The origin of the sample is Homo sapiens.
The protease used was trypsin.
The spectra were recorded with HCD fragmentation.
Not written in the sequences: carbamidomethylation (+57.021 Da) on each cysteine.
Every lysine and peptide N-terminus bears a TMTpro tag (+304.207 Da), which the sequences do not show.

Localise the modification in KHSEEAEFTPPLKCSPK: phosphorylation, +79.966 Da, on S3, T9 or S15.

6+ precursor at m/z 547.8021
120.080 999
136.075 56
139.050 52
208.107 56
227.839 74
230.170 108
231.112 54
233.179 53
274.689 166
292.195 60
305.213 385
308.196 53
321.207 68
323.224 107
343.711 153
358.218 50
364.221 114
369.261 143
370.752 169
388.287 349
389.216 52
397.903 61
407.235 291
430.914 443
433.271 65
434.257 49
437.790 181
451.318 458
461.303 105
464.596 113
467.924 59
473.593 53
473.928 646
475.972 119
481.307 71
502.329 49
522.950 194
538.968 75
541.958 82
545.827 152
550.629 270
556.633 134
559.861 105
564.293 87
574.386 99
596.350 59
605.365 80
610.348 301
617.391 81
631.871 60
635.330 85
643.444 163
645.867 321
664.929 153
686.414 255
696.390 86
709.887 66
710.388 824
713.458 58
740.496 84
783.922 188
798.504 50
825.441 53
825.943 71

Site: S15. Peptide: KHSEEAEFTPPLKCS[Phospho]PK. S15, not T9, is consistent with y8(3+) at 538.968 and b9(3+) at 556.633. When tested against b6(3+) at 430.914, b7(3+) at 473.928 and b7(2+) at 710.388, the placement at S15 holds and the placement at S3 does not.

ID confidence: high, 95%
Marked peaks: 451.318 [y1 +K], 274.689 [y2(2+) +P], 538.968 [y8(3+)], 369.261 [b1(2+) +K], 437.790 [b2(2+) +H], 292.195 [b2(3+)], 481.307 [b3(2+) +S], 321.207 [b3(3+)], 545.827 [b4(2+) +E], 364.221 [b4(3+)], 610.348 [b5(2+) +E], 407.235 [b5(3+)], 645.867 [b6(2+) +A], 430.914 [b6(3+)], 710.388 [b7(2+) +E], 473.928 [b7(3+)], 783.922 [b8(2+) +F], 522.950 [b8(3+)], 556.633 [b9(3+) +T], 617.391 [y3-98], 389.216 [y4-98(2+)], 605.365 [y5-98(2+)], 825.441 [b9-18(2+)], 308.196 [internal PPL], 643.444 [internal PLK], 740.496 [internal PPLK], 120.080 [immonium F], 305.213 [cleaved tag], 825.943 [b9-18(2+) iso1]